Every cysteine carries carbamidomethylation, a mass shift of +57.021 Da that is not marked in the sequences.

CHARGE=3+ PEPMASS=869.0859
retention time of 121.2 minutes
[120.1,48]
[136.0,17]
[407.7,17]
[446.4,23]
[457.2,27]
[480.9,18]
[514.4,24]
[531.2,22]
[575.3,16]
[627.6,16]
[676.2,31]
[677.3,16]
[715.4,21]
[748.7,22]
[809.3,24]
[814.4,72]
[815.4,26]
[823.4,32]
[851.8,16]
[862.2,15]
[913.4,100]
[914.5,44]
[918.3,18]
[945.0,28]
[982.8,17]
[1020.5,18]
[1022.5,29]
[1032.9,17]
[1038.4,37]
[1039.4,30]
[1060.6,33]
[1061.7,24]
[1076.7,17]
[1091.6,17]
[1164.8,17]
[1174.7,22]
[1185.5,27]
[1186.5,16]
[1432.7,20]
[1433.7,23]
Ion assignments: {"y4+": 446.4, "y5+": 575.3, "y6+": 676.2, "y7+": 823.4, "y9+": 1038.4, "y10+": 1185.5, "y12+": 1432.7, "b7+": 715.4, "b8+": 814.4, "b8++": 407.7, "b9+": 913.4, "b9++": 457.2, "b10+": 1060.6, "b10++": 531.2, "y9-H2O+": 1020.5, "immonium F": 120.1, "y6+ M+1": 677.3, "b8+ M+1": 815.4, "b9+ M+1": 914.5, "y9+ M+1": 1039.4, "b10+ M+1": 1061.7, "y10+ M+1": 1186.5}
Peptide: GRSDADLVVFLSCFSQFTEQGNK
Estimated probability: 99%
Calculated monoisotopic mass: 2604.2279 Da | Precursor error: +3.1 ppm | Backbone bonds with an ion: 11 of 22 | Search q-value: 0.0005 | Protein: 2'-5'-oligoadenylate synthase 3 (OAS3, Q9Y6K5) | Measured neutral mass: 2604.236 Da | Residues whose order the peaks leave open: G1-L7, S12-C13, S15-Q16, Q20-K23

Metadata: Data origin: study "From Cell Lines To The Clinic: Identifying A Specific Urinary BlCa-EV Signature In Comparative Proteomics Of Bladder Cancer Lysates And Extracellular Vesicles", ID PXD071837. Sample from Homo sapiens. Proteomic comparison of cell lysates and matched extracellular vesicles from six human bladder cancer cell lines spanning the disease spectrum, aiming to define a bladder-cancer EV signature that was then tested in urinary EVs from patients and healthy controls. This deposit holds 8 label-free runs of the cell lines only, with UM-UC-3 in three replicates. The protease here was trypsin. Measured on Orbitrap Eclipse (HCD). MS2 resolution: low (0.5 m/z tolerance).